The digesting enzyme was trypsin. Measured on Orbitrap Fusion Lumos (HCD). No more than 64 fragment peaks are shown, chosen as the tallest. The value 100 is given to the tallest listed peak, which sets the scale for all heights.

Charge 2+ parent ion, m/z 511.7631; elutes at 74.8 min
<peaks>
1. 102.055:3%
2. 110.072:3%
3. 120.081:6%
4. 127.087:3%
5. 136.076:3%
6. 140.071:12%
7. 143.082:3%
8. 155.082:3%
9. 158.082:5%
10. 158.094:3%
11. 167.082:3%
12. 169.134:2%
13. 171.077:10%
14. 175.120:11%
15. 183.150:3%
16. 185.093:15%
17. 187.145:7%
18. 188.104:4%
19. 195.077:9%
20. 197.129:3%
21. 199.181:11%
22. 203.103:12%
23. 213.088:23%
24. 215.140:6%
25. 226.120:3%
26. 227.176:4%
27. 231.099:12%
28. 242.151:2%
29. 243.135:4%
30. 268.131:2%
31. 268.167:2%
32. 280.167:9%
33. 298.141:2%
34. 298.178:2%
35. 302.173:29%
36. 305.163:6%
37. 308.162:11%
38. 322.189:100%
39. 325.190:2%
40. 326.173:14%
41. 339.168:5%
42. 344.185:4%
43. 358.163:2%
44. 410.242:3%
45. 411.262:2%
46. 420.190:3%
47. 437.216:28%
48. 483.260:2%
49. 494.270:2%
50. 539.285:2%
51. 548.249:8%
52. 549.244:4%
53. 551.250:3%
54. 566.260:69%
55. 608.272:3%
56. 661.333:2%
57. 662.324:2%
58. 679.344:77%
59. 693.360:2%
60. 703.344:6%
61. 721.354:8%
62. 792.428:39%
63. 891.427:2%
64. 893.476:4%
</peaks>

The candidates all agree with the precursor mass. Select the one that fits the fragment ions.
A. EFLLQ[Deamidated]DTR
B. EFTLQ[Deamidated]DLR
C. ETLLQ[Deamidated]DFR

Answer: C

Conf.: 99%
Interpreted peaks: a1 = 102.055, immonium F = 120.081, y1-NH3 = 158.094, y1 = 175.120, int. TL-CO = 187.145, int. TL-H2O = 197.129, int. LL-CO = 199.181, a2 = 203.103, b2-H2O = 213.088, int. TL = 215.140, int. LL = 227.176, b2 = 231.099, int. LQ[Deamidated] = 243.135, y2-NH3 = 305.163, y2 = 322.189, b3-H2O = 326.173, b3 = 344.185, int. LQ[Deamidated]D = 358.163, y3-NH3 = 420.190, y3 = 437.216, y4-H2O = 548.249, y4 = 566.260, y5-H2O = 661.333, y5-NH3 = 662.324, y5 = 679.344, y6 = 792.428, y7 = 893.476